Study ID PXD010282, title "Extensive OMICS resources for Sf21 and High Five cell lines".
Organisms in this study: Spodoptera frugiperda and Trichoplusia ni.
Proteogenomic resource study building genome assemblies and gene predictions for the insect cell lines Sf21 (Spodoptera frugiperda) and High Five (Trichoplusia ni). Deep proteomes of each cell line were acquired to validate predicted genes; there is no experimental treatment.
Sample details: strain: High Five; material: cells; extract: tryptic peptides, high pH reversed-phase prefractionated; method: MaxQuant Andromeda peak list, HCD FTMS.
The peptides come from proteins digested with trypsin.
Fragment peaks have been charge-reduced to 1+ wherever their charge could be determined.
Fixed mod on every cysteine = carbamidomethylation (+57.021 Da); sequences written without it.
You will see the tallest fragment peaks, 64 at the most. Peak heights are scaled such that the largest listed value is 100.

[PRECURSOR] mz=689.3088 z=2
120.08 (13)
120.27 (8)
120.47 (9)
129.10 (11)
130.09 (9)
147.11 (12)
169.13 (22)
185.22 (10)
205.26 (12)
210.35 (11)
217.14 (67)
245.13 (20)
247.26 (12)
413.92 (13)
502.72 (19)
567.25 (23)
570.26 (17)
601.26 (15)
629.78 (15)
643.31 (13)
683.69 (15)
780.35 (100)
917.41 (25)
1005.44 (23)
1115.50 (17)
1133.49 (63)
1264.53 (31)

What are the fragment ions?
y7 at 780.35; a2 at 217.14; y10 at 1133.49; y11 at 1264.53; y8 at 917.41; y10^2 at 567.25; b2 at 245.13; y9^2 at 502.72; imm F at 120.08; y1 at 147.11; y1-H2O at 129.10; y1-NH3 at 130.09

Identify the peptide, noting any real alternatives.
{"LMESHGENEGFK": "secure"}

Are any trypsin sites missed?
Missed sites: 0.

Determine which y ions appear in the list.
y1, y7, y8, y9, y10 and y11.

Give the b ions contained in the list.
b2.

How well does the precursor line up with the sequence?
Theoretical m/z = 689.3088, thus error = 0.0 ppm.